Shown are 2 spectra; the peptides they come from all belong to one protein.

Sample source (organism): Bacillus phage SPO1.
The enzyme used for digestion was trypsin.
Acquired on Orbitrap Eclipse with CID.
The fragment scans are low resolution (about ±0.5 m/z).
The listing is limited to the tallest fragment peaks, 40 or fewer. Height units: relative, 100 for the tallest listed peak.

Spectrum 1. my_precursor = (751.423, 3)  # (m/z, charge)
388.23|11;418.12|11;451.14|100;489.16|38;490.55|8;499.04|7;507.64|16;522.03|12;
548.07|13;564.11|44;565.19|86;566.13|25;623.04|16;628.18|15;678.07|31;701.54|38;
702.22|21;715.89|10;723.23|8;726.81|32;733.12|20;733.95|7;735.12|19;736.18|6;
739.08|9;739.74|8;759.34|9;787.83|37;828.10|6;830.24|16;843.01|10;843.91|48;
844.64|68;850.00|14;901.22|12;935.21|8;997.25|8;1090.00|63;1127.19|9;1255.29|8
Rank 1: [+304.2071]-LAPGGQEGLQFDGINK[+304.2071], 99%
Peak identities: y1 451.14, y2 565.19, b1 418.12, b2 489.16, b8^2+ 507.64, b9^2+ 564.11, b10^2+ 628.18, b11^2+ 701.54, b12^2+ 759.34, b13^2+ 787.83, b14^2+ 844.64, b15^2+ 901.22, y2 isotope 566.13

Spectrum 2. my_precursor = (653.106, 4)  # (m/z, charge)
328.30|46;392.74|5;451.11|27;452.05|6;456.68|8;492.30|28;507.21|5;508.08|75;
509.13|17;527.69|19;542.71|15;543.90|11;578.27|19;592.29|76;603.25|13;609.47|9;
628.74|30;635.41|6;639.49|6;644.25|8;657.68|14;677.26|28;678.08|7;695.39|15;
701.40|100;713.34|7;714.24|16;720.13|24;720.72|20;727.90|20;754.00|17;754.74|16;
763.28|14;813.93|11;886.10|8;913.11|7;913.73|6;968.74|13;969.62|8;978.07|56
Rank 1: [+304.2071]-APAPGTLAAEIGTANDAEFGK[+304.2071], 99%
Peak identities: y1 451.11, y2 508.08, y3^2+ 328.30, y4^2+ 392.74, y8^2+ 578.27, y10^2+ 657.68, y11^2+ 714.24, y13^2+ 813.93, b10^2+ 592.29, b12^2+ 677.26, b13^2+ 727.90, b14^2+ 763.28, b17^2+ 913.73, b18^2+ 978.07, y1 isotope 452.05, y2 isotope 509.13

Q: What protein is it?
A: Gp6.1 (6.1, B6V2N7).

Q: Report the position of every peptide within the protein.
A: LAPGGQEGLQFDGINK (163-178), APAPGTLAAEIGTANDAEFGK (282-302).

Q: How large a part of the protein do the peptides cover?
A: 8%, that is 37 of 468 residues.